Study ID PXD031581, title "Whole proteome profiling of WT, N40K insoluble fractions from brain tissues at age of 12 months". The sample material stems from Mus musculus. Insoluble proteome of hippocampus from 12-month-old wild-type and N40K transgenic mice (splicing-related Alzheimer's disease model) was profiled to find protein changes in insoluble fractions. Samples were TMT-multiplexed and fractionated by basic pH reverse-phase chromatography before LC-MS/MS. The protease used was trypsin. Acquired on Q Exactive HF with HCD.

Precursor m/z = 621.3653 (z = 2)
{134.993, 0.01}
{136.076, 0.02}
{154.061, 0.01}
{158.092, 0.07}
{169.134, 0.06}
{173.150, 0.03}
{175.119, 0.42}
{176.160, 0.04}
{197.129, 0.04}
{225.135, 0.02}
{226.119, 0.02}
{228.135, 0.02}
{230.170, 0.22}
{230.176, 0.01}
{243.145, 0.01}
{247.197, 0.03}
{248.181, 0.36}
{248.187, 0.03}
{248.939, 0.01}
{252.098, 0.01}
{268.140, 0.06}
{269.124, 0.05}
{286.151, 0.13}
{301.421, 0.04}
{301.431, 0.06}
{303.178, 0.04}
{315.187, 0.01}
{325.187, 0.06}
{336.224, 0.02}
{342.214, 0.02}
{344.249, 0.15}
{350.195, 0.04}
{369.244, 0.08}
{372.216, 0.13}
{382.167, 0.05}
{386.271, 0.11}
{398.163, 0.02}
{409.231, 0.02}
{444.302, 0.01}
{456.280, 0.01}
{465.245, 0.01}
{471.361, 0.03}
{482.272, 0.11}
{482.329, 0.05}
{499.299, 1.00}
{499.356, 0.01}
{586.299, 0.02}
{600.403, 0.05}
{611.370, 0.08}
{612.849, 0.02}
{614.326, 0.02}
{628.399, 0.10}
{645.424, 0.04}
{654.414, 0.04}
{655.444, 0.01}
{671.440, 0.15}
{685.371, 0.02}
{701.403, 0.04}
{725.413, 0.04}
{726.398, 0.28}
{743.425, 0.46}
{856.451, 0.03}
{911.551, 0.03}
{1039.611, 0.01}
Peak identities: 499.299 is y4 | 743.425 is b4 | 175.119 is y1 | 726.398 is b4-NH3 | 230.170 is tag ion | 286.151 is y2-NH3 | 372.216 is b4 2+ | 386.271 is b1 | 482.272 is y4-NH3 | 628.399 is b3 | 611.370 is b3-NH3 | 158.092 is y1-NH3 | 169.134 is int PV-CO | 325.187 is int PVQ | 482.329 is b2-NH3 | 600.403 is a3 | 725.413 is b4-H2O | 197.129 is int PV | 303.178 is y2 | 856.451 is y7 | 471.361 is a2 | 228.135 is int VQ | 614.326 is y5 | 612.849 is parent-NH3 2+ | 499.356 is b2
Rank 1: (+229.16)-RLEDPVQR
How sure: confident
Mods: a TMT 6/10/11-plex tag on the N-terminus; Chemical formula: C50[13C]4H93N16[15N]O16; Calculated monoisotopic mass: 1240.7091 Da; Matched intensity: 68%; Cleavages seen: 6 of 7; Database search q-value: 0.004; Neutral mass: 1240.716 Da